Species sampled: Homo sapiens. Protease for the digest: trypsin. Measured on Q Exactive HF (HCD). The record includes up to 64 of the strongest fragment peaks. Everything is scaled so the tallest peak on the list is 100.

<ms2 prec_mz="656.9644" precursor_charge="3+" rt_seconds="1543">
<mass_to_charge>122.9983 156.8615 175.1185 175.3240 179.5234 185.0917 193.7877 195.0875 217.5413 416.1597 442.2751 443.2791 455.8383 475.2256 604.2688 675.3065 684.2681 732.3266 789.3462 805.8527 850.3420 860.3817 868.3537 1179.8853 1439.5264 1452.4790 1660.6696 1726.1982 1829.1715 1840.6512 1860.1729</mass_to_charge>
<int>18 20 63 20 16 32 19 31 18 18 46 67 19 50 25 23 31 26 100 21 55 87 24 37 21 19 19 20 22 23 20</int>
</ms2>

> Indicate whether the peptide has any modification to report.
No modification to report.

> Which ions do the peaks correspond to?
175.1185 [y1], 475.2256 [y5], 604.2688 [y6], 675.3065 [y7], 732.3266 [y8], 789.3462 [y9], 860.3817 [y10], 195.0875 [b2], 684.2681 [b7], 868.3537 [b9], 850.3420 [b9-H2O], 185.0917 [SP internal]

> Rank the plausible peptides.
GHNSSNSPSLQAGGAEGAGDR
How sure: near certain

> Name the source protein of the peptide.
Isoform 6 of Ankyrin repeat and KH domain-containing protein 1 (ANKHD1, Q8IWZ3-6), residues 2592 to 2612.

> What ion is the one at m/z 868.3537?
The peak at m/z 868.3537 belongs to b9, i.e. the first 9 residues (GHNSSNSPS), charge 1+.